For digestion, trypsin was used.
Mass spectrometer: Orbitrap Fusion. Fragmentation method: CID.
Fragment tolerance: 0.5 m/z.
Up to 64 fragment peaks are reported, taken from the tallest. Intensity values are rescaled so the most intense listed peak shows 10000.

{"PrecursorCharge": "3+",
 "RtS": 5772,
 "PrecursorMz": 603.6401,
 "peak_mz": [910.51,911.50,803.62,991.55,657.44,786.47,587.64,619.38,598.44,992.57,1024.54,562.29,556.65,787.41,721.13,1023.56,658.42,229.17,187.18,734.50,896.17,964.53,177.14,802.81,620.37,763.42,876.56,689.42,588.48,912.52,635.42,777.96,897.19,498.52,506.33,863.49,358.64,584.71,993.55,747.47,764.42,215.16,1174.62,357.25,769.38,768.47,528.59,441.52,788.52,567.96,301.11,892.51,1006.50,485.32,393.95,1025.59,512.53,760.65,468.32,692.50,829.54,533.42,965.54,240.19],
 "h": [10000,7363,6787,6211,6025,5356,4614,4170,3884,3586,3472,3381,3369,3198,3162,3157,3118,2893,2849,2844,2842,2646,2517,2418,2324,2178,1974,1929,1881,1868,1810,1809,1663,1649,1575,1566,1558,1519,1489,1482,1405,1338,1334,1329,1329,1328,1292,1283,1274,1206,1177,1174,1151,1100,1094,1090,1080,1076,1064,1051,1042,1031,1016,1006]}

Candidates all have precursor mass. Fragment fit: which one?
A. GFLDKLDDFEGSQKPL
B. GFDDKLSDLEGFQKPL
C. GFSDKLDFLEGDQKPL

Answer: C
Matched b and y ions stand at 7 for A, 8 for B and 13 for C.

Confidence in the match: high, 99%
Assigned peaks: b8+ (910.51); b8+ 13C (911.50); y6+ (657.44); y7+ (786.47); y7+ 13C (787.41); b9+ (1023.56); y6+ 13C (658.42); y2+ (229.17); b2-H2O+ (187.18); a2+ (177.14); b7+ (763.42); y15++ (876.56); b7+ 13C (764.42); y3+ (357.25); y7-H2O+ (768.47); b10-H2O++ (567.96); b8-H2O+ (892.51); y4+ (485.32); y7++ (393.95); b9++ (512.53); y4-NH3+ or y12+++ (468.32)